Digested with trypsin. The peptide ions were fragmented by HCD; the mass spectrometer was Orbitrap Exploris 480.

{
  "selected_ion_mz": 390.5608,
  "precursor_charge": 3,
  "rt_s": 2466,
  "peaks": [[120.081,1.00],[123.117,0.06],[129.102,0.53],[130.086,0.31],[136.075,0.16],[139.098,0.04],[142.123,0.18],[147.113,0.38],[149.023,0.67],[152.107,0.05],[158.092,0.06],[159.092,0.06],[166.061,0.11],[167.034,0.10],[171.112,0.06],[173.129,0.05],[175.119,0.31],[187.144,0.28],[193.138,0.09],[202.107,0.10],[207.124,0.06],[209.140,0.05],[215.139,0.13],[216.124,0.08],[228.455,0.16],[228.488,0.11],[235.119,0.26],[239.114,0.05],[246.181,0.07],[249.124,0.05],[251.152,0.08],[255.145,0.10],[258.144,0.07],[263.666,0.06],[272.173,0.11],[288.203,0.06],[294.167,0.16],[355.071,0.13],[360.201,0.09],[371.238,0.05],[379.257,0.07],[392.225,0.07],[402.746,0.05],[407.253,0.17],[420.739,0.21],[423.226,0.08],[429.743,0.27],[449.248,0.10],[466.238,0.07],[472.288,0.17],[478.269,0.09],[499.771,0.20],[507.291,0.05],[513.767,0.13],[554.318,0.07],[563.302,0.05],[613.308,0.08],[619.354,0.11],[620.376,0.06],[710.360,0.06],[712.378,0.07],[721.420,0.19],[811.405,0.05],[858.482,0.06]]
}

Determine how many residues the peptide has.
Length: 10 residues.

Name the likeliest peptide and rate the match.
ITPHTLNFVK
Match confidence: confident, 99%

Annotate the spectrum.
120.081 = immonium F | 129.102 = y1-H2O | 147.113 = y1 | 130.086 = y1-NH3 | 187.144 = a2 | 429.743 = y7^2 | 420.739 = y7-H2O^2 | 721.420 = y6 | 215.139 = b2 | 449.248 = b4 | 478.269 = y8^2 | 216.124 = b4-H2O^2 | 246.181 = y2 | 466.238 = internal HTLN | 620.376 = y5 | 858.482 = y7 | 710.360 = internal PHTLNF | 507.291 = y4

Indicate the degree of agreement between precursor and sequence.
+0.1 ppm, based on a calculated m/z of 390.5608.

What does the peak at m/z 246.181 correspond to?
The peak at m/z 246.181 is y2: the last 2 residues (VK), charge 1+.